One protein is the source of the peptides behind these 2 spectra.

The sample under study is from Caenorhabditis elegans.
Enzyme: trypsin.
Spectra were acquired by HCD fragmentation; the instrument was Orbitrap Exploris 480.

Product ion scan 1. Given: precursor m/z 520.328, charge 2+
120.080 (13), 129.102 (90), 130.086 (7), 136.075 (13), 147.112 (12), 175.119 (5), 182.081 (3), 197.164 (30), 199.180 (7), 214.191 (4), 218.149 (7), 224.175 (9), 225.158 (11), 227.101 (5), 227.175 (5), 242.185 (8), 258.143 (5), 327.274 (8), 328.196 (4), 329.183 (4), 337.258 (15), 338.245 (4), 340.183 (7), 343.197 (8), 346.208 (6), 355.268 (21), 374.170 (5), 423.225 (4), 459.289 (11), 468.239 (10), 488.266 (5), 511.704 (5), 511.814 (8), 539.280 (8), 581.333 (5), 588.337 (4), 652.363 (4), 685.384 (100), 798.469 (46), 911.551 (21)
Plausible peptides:
- KLLPELQAK [99%]
What each peak is: {"129.102": "y1-H2O", "130.086": "y1-NH3", "147.112": "y1", "199.180": "LL-CO internal", "214.191": "a2", "218.149": "y2", "224.175": "b2-H2O", "225.158": "b2-NH3", "227.101": "PE internal", "227.175": "LL internal", "242.185": "b2", "327.274": "a3", "328.196": "y3-H2O", "329.183": "y3-NH3", "337.258": "b3-H2O", "338.245": "b3-NH3", "340.183": "LPE internal", "343.197": "y6++", "346.208": "y3", "355.268": "b3", "459.289": "y4", "511.814": "precursor-NH3++", "539.280": "PELQA internal", "588.337": "y5", "685.384": "y6", "798.469": "y7", "911.551": "y8"}

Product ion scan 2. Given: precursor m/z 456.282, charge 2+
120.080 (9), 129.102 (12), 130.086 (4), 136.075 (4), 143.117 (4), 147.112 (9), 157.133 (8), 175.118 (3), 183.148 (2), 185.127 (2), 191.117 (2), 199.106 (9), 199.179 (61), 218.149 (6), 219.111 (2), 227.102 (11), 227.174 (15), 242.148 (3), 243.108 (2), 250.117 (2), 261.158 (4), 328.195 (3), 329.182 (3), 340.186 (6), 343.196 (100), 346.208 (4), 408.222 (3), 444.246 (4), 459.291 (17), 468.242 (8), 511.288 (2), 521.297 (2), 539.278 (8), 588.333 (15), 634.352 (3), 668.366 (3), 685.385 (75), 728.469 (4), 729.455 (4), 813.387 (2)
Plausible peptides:
- LLPELQAK [99%]
What each peak is: {"129.102": "y1-H2O", "130.086": "y1-NH3", "147.112": "y1", "199.106": "PE-CO internal", "199.179": "a2", "218.149": "y2", "227.102": "PE internal", "227.174": "b2", "242.148": "LQ internal", "328.195": "y3-H2O", "329.182": "y3-NH3", "340.186": "LPE internal", "343.196": "y6++", "346.208": "y3", "459.291": "y4", "468.242": "PELQ internal", "539.278": "PELQA internal", "588.333": "y5", "685.385": "y6"}

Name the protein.
C2H2-type domain-containing protein (CELE_Y14H12B.1, H2L064).

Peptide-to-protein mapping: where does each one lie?
KLLPELQAK (174-182), LLPELQAK (175-182).

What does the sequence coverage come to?
9 out of 250 residues (4%).